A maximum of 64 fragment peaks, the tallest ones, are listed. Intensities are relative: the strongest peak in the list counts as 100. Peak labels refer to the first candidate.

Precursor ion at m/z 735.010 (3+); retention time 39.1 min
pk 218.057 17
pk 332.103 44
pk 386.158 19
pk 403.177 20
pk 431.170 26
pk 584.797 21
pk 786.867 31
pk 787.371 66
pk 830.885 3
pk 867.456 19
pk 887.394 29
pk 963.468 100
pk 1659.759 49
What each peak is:
- 218.057: b2
- 332.103: b3
- 431.170: b4
- 786.867: y13^2
- 963.468: y8
- 1659.759: y14
Call: C[+57.0215]GNVISPM[+15.9949]HDIPLYANEEK
Assignment confidence: 90%
Other possibilities: none in contention
Modifications: carbamidomethylation on C1 and oxidation on M8; Monoisotopic mass: 2202.0085 Da; Explained intensity: 60%; Cleavages seen: 6 of 18; Observed mass: 2202.008 Da

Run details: The sample was taken from Drosophila melanogaster. Affinity purification coupled to mass spectrometry was used to identify proteins associated with four Polycomb Response Element DNA-binding factors (Combgap, Psq, Zeste and Adf1) in Drosophila. Nuclear extracts from S2 cells were immunoprecipitated with polyclonal antibodies against each factor or with non-immune rabbit IgG as a control, each in triplicate. Sample details: strain: S2 cells; material: nuclear extract; extract: immunoprecipitation eluate. Digestion was done with trypsin. Run on Orbitrap Fusion Lumos.